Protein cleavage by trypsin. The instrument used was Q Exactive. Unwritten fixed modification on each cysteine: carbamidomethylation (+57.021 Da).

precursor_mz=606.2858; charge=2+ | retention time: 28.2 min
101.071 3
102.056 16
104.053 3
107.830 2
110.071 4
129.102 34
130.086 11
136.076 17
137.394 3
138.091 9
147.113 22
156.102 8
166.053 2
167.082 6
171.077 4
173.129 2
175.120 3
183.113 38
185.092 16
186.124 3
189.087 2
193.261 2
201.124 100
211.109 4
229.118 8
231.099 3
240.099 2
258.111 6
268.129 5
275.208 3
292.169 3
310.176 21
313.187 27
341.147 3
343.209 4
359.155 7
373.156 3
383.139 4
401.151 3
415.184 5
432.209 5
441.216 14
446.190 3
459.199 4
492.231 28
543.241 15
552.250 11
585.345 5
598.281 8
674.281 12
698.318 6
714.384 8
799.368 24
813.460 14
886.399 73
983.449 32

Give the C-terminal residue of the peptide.
Lysine, written K.

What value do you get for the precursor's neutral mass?
Multiplying (m/z − 1.00728) by 2 gives a neutral mass of 1210.557 Da.

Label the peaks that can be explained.
Imm-Q	101.071
a1	102.056
Imm-M	104.053
y1-H2O	129.102
y1-NH3	130.086
Imm-Y	136.076
y1	147.113
internal PS-H2O	167.082
internal ST-H2O	171.077
internal PS	185.092
internal ST	189.087
a2	201.124
b2-H2O	211.109
b2	229.118
internal TE	231.099
internal EQ-H2O	240.099
internal EQ	258.111
y2	310.176
y5-NH3^2	341.147
internal TEQ	359.155
internal PSTE	415.184
y3	441.216
internal STEQ	446.190
y8^2	492.231
internal PSTEQ	543.241
y4-NH3	552.250
internal PSTEQM	674.281
y5	698.318
y6	799.368
y7	886.399
y8	983.449

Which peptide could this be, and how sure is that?
EVPSTEQMYK, 0.99

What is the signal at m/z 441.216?
The peak at m/z 441.216 is the ion y3, which here means the last 3 residues (MYK), charge 1+.

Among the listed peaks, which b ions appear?
b2.

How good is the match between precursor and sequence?
Expected m/z 606.2843; deviation +2.5 ppm.